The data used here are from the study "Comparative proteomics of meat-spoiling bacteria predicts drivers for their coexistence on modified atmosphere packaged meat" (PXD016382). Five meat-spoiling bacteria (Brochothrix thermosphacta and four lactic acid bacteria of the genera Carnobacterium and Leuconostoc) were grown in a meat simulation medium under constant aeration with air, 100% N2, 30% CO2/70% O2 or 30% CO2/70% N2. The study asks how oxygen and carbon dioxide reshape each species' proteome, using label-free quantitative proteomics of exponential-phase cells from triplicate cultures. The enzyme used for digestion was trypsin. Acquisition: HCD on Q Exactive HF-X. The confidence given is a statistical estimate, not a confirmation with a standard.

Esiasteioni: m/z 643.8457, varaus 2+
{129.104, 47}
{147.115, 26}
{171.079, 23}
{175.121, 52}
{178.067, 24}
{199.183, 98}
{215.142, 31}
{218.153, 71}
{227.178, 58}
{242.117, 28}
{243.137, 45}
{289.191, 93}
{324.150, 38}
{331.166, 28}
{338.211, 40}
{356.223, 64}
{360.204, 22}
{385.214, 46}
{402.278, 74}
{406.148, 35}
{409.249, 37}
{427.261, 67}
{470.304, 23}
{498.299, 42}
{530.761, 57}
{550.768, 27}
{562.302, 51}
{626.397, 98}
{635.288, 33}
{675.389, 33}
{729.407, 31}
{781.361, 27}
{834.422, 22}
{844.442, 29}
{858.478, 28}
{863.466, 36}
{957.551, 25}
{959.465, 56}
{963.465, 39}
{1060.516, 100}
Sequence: ILTN[Deamidated]DQQLNAR
Probability: 99%
Chemical formula: C53H91N17O20
Calculated monoisotopic mass: 1285.6626 Da
Precursor mass error: +11.0 ppm
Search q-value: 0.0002
Precursor neutral mass: 1285.677 Da
What each peak is: 175.12 = y1 | 199.18 = a2 | 227.18 = b2 | 360.20 = y3 | 530.76 = y9²⁺ | 729.41 = y6 | 844.44 = y7 | 959.47 = y8 | 1060.52 = y9